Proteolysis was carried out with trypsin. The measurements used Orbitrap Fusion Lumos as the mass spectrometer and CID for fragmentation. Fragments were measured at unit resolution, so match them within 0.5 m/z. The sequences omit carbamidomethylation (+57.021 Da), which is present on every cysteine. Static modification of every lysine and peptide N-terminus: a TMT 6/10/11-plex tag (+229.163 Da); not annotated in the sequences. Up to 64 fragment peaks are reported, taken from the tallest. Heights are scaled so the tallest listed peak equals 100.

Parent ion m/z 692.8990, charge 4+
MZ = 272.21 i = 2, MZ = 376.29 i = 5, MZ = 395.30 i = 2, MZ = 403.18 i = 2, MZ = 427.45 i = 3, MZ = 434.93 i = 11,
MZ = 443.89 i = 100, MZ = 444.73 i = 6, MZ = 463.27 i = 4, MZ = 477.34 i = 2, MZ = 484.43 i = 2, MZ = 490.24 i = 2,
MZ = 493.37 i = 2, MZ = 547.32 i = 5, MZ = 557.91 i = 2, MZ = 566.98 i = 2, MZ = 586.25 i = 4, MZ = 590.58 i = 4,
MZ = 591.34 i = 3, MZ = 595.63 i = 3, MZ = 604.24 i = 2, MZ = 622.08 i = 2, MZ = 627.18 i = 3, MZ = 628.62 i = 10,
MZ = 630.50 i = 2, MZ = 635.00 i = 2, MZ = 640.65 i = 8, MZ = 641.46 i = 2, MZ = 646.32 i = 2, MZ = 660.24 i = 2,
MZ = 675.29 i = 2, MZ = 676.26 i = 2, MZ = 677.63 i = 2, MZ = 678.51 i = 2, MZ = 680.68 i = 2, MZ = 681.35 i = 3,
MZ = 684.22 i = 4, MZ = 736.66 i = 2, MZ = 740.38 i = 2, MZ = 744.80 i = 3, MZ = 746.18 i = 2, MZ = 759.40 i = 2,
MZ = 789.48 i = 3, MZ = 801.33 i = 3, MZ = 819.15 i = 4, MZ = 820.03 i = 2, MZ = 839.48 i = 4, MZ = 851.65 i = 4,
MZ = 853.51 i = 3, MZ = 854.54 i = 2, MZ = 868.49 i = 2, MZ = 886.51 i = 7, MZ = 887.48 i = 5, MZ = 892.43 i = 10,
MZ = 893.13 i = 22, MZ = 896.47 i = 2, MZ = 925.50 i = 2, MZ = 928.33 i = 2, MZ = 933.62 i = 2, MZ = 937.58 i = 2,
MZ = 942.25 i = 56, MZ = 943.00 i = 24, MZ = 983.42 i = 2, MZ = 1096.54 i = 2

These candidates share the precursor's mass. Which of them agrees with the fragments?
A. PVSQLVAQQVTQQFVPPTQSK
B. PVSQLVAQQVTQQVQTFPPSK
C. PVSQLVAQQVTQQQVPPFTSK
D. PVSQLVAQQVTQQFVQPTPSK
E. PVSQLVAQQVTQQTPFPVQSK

Chosen: A (PVSQLVAQQVTQQFVPPTQSK).

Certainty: 99%
Fragment assignments:
376.29	y1
395.30	y5++
434.93	y6-H2O++
443.89	y6++
463.27	y2
493.37	y7++
640.65	b10++
789.48	y5
853.51	b6
854.54	b6 isotope
868.49	y6-H2O
886.51	y6
887.48	y6 isotope
892.43	b14++
942.25	b15++